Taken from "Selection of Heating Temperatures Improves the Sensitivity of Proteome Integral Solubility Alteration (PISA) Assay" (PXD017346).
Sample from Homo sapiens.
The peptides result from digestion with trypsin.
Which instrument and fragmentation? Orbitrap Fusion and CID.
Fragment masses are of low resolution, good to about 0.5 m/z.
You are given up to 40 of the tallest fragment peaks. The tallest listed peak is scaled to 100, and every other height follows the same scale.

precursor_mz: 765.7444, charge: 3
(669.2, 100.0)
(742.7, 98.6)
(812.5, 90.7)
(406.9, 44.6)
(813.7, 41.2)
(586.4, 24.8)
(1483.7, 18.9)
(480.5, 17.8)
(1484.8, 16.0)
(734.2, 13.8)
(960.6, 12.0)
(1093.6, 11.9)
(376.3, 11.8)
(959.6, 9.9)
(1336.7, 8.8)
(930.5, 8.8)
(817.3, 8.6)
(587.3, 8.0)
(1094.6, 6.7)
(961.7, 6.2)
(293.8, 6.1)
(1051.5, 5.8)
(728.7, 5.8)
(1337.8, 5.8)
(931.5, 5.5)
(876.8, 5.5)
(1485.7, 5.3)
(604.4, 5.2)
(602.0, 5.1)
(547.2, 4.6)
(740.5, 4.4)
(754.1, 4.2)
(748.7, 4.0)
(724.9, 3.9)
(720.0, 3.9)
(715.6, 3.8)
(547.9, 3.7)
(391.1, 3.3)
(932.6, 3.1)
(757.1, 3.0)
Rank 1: (+229.16)-ETEVELYNEFPEPIK(+229.16) [near certain]
Matched intensity: 88%
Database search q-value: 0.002
Source protein: Ras-related protein Rab-7a (RAB7A, P51149)
Protein's organism: Homo sapiens
Cleavage: one end was not made by the enzyme
Peaks accounted for: 293.8 (y3++); 376.3 (y1); 406.9 (y5++); 480.5 (y6++); 547.2 (b7++); 586.4 (y3); 587.3 (y3 M+1); 602.0 (y8++); 604.4 (b8++); 669.2 (b9++); 715.6 (y4); 742.7 (b10++); 812.5 (y5); 813.7 (y5 M+1); 817.3 (b5); 930.5 (b6); 931.5 (b6 M+1); 959.6 (y6); 960.6 (b14++); 1093.6 (b7); 1094.6 (b7 M+1); 1336.7 (b9); 1337.8 (b9 M+1); 1483.7 (b10); 1484.8 (b10 M+1)